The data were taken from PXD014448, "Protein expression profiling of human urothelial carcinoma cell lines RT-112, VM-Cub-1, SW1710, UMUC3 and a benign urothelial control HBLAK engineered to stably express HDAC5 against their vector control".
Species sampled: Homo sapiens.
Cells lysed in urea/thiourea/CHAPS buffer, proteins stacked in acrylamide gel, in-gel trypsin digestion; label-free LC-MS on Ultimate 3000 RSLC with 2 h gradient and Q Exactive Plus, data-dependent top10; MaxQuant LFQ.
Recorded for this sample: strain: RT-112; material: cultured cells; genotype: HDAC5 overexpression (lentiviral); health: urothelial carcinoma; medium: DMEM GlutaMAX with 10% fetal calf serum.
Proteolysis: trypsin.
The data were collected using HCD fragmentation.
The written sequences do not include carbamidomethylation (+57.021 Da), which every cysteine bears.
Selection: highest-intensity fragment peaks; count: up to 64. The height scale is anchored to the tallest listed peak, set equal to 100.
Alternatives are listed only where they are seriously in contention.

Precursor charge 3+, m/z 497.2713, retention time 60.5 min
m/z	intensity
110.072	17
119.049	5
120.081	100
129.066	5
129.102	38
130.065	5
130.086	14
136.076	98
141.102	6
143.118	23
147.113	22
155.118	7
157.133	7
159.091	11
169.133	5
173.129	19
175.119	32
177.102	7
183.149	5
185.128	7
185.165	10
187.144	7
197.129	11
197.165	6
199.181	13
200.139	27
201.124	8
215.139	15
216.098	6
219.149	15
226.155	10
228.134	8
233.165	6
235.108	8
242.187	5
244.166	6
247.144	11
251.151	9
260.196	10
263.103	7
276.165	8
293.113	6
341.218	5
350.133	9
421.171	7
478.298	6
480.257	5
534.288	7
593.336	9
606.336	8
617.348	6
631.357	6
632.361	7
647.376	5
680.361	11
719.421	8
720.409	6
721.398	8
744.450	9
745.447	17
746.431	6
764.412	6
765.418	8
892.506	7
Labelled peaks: 120.081 (immonium F); 136.076 (immonium Y); 129.102 (y1-H2O); 147.113 (y1); 130.086 (y1-NH3); 680.361 (y6); 260.196 (y2); 350.133 (internal SDF); 593.336 (y5); 421.171 (internal SDFA); 534.288 (b4); 478.298 (y4); 647.376 (b5); 242.187 (b2)
Suggested sequence: KIYEIYSDFALK, near certain, 99%
Mods: none; Chemical formula: C72H108N14O20; Calculated mass: 1488.7864 Da; Intensity explained: 42%; Protein match: Trafficking protein particle complex subunit 4 (TRAPPC4, Q9Y296); Precursor neutral mass: 1488.792 Da